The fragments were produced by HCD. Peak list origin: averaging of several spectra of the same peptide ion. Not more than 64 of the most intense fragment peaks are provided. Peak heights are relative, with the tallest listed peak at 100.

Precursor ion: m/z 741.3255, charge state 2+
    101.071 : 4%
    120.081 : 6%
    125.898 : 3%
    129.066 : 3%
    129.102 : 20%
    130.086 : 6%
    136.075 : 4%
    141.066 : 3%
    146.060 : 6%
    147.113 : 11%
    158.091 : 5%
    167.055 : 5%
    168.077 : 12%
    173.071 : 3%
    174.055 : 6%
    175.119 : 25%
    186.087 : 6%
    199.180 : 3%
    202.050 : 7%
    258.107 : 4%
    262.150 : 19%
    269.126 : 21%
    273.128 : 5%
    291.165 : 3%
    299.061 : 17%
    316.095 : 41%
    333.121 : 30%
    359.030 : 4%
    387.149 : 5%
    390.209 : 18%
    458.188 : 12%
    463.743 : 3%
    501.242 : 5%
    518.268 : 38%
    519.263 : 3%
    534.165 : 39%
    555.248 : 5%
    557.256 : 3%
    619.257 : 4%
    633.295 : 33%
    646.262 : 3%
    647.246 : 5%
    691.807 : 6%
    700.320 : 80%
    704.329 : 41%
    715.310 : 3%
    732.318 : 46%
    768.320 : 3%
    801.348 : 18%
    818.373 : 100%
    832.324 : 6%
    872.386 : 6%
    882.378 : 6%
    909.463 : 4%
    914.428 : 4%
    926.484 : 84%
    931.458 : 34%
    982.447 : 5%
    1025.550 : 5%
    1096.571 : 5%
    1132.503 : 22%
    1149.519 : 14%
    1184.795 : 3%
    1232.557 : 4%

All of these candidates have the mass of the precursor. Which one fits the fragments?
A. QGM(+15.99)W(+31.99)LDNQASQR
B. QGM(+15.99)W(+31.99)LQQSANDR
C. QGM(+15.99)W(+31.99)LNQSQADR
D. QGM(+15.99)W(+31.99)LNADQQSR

Candidate D, QGM(+15.99)W(+31.99)LNADQQSR. In terms of matched b and y ions, the counts are 7 for A, 6 for B, 7 for C and 11 for D.

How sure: confident, 99%
Peak assignments: 175.119 y1; 262.150 y2; 390.209 y3; 518.268 y4; 633.295 y5; 704.329 y6; 818.373 y7; 931.458 y8; 1149.519 y9; 186.087 b2; 333.121 b3; 501.242 y4-NH3; 801.348 y7-NH3; 914.428 y8-NH3; 1132.503 y9-NH3; 1232.557 y10-CH4SO; 168.077 b2-H2O; 269.126 b3-CH4SO; 316.095 b3-NH3; 534.165 b4-NH3; 646.262 b5-H2O; 647.246 b5-NH3; 832.324 b7-NH3; 101.071 a1; 158.091 a2; 732.318 parent-H2O++; 519.263 y4 isotope